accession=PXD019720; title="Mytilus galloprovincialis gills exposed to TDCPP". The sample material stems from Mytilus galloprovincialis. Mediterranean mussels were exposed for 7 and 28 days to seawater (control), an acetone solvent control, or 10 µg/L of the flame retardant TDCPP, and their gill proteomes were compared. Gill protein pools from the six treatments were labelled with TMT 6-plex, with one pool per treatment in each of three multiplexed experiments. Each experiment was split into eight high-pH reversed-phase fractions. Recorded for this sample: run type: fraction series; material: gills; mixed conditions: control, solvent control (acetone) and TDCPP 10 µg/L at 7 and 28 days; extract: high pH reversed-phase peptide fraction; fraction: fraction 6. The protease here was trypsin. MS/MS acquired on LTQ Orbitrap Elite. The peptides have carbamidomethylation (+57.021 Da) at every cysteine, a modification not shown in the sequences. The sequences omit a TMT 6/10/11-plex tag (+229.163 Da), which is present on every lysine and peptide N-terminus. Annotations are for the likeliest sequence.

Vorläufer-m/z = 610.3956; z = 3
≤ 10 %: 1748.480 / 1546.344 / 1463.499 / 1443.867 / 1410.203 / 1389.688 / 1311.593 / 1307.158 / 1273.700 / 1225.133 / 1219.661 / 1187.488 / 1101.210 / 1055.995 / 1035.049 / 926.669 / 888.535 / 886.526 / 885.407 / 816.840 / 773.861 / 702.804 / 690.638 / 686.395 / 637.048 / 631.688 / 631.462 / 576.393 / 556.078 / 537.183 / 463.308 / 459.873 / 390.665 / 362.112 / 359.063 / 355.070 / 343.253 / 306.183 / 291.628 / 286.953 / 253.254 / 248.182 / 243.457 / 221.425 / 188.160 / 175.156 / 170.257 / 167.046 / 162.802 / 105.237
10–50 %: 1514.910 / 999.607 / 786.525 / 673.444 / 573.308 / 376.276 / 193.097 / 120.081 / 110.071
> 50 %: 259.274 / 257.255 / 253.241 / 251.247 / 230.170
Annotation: 376.276 y1; 463.308 y2; 576.393 y3; 673.444 y4; 786.525 y5; 343.253 b1; 573.308 b3; 686.395 b4; 230.170 intact tag
Best match: IDDIKLPLSK (near certain)
Modifications: only the fixed ones | Chemical formula: C76[13C]12H152N15[15N]3O22 | Theoretical neutral mass: 1828.1642 Da | Precursor mass error: +0.4 ppm | Intensity explained: 22% | Cleavages seen: 8 of 9 | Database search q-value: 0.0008 | Species: Mytilus galloprovincialis | Observed mass: 1828.165 Da | Stretches of unproven order: none